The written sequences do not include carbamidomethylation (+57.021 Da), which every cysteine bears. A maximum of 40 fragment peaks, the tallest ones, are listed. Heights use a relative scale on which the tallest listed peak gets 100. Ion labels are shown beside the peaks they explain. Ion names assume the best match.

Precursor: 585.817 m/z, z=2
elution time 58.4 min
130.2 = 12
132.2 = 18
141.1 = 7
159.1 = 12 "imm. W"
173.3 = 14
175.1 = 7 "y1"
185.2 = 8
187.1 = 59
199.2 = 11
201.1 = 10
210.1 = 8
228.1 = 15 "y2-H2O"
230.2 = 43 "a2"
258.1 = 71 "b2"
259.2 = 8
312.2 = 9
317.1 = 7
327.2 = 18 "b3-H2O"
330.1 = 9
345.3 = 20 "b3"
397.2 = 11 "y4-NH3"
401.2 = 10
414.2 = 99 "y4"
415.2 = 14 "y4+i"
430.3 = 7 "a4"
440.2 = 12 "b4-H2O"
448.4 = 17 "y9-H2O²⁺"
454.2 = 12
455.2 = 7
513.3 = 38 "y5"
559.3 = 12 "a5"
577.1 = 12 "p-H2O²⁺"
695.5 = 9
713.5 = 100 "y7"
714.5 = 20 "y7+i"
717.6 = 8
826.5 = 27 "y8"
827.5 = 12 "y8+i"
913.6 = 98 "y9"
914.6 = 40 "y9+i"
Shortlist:
1. AWSLEAVPAAR (prob. 0.99)
Molecular formula: C53H83N15O15 | Calculated mass: 1169.6193 Da | Explained intensity: 76% | Cleavages seen: 6 of 10 | Measured neutral mass: 1169.619 Da | Order not shown by the fragments: A1-W2, E5-A6, P8-A10

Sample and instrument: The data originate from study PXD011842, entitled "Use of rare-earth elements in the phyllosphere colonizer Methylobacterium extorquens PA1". Sample from Methylorubrum extorquens PA1. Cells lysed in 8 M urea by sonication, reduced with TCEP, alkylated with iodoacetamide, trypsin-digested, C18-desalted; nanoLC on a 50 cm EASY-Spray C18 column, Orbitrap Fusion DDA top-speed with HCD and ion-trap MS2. Conditions of this sample: strain: PA1; material: bacterial cells. The enzyme used for digestion was trypsin. Setup: Orbitrap Fusion, HCD. Fragments were measured at unit resolution, so match them within 0.5 m/z.